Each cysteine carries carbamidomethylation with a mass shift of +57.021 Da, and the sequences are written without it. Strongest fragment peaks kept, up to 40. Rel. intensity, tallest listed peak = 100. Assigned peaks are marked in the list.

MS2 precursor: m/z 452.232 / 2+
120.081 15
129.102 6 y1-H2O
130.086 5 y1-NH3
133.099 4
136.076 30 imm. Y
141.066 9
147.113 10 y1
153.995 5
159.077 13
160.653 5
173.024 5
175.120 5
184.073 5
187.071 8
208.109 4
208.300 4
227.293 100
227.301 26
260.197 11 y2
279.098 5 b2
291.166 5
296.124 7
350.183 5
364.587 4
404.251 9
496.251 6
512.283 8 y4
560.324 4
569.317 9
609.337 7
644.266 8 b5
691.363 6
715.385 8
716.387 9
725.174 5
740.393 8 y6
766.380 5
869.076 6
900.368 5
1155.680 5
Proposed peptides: {"YDLHDLK": "98%"}
PTMs: none | Chemical formula: C41H62N10O13 | Calculated mass: 902.4498 Da | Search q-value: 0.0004 | Observed mass: 902.449 Da | Termini: one end was not made by the enzyme | Order not shown by the fragments: H4-D5

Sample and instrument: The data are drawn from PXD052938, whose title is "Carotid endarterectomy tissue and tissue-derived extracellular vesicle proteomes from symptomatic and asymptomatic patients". Species sampled: Homo sapiens. Digestion enzyme: trypsin. Precursors were fragmented using HCD; instrument: Orbitrap Exploris 480.